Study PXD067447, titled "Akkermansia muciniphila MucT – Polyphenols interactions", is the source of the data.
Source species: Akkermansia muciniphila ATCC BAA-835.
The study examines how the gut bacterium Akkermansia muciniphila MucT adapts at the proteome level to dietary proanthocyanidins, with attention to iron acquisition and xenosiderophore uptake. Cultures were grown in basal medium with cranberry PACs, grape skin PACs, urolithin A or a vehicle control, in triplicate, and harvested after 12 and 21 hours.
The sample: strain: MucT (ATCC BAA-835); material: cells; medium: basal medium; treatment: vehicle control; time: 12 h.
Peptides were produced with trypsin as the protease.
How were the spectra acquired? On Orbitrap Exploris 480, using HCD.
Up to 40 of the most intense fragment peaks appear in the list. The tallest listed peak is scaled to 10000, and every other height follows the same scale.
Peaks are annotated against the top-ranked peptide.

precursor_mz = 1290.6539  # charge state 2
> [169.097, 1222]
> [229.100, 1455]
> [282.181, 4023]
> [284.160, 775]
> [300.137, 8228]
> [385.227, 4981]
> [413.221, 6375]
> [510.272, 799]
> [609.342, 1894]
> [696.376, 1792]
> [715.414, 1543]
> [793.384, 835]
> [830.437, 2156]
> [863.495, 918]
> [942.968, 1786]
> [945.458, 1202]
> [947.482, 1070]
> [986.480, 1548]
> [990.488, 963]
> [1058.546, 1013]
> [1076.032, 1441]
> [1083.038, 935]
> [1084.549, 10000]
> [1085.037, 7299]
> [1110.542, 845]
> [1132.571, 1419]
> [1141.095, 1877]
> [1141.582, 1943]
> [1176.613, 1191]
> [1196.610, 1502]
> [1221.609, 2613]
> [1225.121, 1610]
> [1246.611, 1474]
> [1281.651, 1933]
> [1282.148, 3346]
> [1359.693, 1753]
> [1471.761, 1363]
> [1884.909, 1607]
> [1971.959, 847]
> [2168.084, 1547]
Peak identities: y7 = 715.414 | y8 +D = 830.437 | y9 +D = 945.458 | y10 +L = 1058.546 | y11 +Y = 1221.609 | y13 +HI = 1471.761 | y17 = 1884.909 | y17²⁺ = 942.968 | y18 +S = 1971.959 | y18²⁺ = 986.480 | y20 +PV = 2168.084 | y20²⁺ = 1084.549 | y21²⁺ +L = 1141.095 | y22²⁺ +A = 1176.613 | b2 +MP = 229.100 | b3 +A = 300.137 | b4 +L = 413.221 | b5 +P = 510.272 | b6 +V = 609.342 | b7 +S = 696.376 | b12 = 1246.611 | b13 +I = 1359.693 | b20²⁺ = 1083.038 | b21²⁺ +V = 1132.571 | b22²⁺ +Q = 1196.610 | b23²⁺ +G = 1225.121 | y14-NH3²⁺ = 793.384 | y20-NH3²⁺ = 1076.032 | a4 = 385.227 | prec-H2O²⁺ = 1281.651 | prec-NH3²⁺ = 1282.148 | PA internal = 169.097 | PAL internal = 282.181 | PVS internal = 284.160
Suggested sequence: MPALPVSPNAMHIYLDDKGNVQGL
Probability correct: 99%
Formula: C114H182N30O34S2 | Calculated mass: 2579.2876 Da | Mass error: +2.2 ppm | Intensity explained: 86% | Species: Akkermansia muciniphila | Precursor neutral mass: 2579.293 Da | Residues the ladder does not order: M1-P2, P8-M11, K18-N20